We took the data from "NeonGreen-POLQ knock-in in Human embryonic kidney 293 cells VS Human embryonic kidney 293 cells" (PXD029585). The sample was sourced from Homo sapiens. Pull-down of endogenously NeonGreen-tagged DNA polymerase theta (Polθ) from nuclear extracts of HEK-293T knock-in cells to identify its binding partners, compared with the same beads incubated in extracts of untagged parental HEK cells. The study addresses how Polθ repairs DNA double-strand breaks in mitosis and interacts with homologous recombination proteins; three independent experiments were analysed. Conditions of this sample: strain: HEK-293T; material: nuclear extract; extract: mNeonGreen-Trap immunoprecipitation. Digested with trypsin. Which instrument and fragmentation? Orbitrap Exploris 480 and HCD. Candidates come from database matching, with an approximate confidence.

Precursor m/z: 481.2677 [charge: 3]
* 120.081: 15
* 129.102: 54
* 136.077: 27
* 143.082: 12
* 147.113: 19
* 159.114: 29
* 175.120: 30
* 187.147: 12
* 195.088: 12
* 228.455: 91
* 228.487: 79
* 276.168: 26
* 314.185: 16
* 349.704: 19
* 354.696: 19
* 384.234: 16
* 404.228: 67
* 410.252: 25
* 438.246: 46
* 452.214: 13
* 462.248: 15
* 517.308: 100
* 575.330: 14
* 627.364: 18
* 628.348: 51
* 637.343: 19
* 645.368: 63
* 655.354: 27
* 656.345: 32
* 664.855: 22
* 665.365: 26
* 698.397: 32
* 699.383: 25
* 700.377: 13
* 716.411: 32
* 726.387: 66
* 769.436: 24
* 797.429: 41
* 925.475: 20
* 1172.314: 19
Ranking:
1. LNRPSSAAQLQTR, high
PTMs: none; Formula: C59H104N22O20; Error: +1.1 ppm; Intensity explained: 60%; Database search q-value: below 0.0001; From protein: Unconventional myosin-XIX (MYO19, Q96H55); Residues: 493-505; Measured neutral mass: 1440.781 Da; Residues the ladder does not order: N2-R3, P4-S6
Fragment ions:
- 175.120: y1 +R
- 276.168: y2 +T
- 404.228: y3 +Q
- 517.308: y4 +L
- 645.368: y5 +Q
- 716.411: y6 +A
- 664.855: y12^2
- 384.234: b3 +LNR
- 655.354: b6 +PSS
- 726.387: b7 +A
- 797.429: b8 +A
- 925.475: b9 +Q
- 627.364: y5-H2O
- 628.348: y5-NH3
- 314.185: y5-H2O^2
- 698.397: y6-H2O
- 699.383: y6-NH3
- 349.704: y6-H2O^2
- 769.436: y7-H2O
- 656.345: y12-NH3^2
- 637.343: b6-H2O
- 354.696: b7-H2O^2
- 143.082: int(AA)